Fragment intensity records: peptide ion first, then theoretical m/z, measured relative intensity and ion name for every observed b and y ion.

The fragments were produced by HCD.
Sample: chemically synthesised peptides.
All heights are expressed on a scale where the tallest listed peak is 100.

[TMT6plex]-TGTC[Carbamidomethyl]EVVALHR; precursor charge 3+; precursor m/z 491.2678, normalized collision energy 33
156.59	2	y2²⁺
175.12	24	y1
213.13	4	y3²⁺
248.65	8	y4²⁺
298.19	12	y5²⁺
312.18	17	y2
331.22	3	b1
347.72	3	y6²⁺
388.24	8	b2
425.26	32	y3
489.29	44	b3
496.30	100	y4
595.37	99	y5
649.32	31	b4
694.44	23	y6
778.36	78	b5
823.48	8	y7
877.43	22	b6
976.50	2	b7
1047.53	2	b8

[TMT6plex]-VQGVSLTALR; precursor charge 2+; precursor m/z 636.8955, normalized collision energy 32
175.12	80	y1
329.24	100	b1
457.30	20	b2
613.39	20	b4
700.42	20	b5
813.50	20	b6
816.49	20	y8
914.55	20	b7
944.55	80	y9
985.59	40	b8
1098.67	20	b9

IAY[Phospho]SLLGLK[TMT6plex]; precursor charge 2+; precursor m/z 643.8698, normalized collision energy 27
185.13	5	b2
376.28	40	y1
428.16	18	b3
489.36	14	y2
515.19	17	b4
546.38	100	y3
551.81	2	y7²⁺
587.33	3	y8²⁺
628.27	28	b5
659.47	55	y4
741.36	13	b6
772.55	9	y5
798.38	8	b7
859.58	12	y6
911.46	5	b8
1102.61	5	y7

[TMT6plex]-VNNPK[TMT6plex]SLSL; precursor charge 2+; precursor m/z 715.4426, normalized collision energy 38
132.10	1	y1
219.13	8	y2
329.24	100	b1
437.28	1	y6²⁺
443.28	52	b2
506.32	57	b5²⁺
549.84	83	b6²⁺
557.32	76	b3
606.38	73	b7²⁺
649.90	54	b8²⁺
654.38	5	b4
776.51	5	y5
873.56	57	y6
987.60	12	y7
1011.64	2	b5
1098.67	1	b6
1101.65	31	y8

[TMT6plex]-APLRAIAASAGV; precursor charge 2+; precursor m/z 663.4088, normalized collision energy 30
118.09	5	y1
175.11	22	y2
246.14	11	y3
301.21	80	b1
333.18	9	y4
404.21	9	y5
426.29	11	b6²⁺
461.81	12	b7²⁺
497.32	16	b8²⁺
540.84	45	b9²⁺
576.36	100	b10²⁺
604.87	74	b11²⁺
851.57	6	b6
922.60	8	b7
993.64	13	b8
1025.61	80	y11
1080.67	7	b9

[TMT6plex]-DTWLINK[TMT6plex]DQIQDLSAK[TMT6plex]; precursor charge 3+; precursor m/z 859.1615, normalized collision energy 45
345.20	100	b1
376.28	92	y1
446.24	87	b2
447.31	31	y2
502.30	2	y7²⁺
534.34	46	y3
632.32	88	b3
647.43	43	y4
665.40	4	b7²⁺
722.91	27	b8²⁺
745.41	82	b4
762.46	16	y5
786.94	8	b9²⁺
802.47	3	y10²⁺
843.48	5	b10²⁺
858.49	29	b5
859.50	29	y11²⁺
890.51	16	y6
965.03	6	b12²⁺
972.54	12	b6
1003.60	6	y7
1100.60	8	b15²⁺
1131.66	8	y8
1246.68	4	y9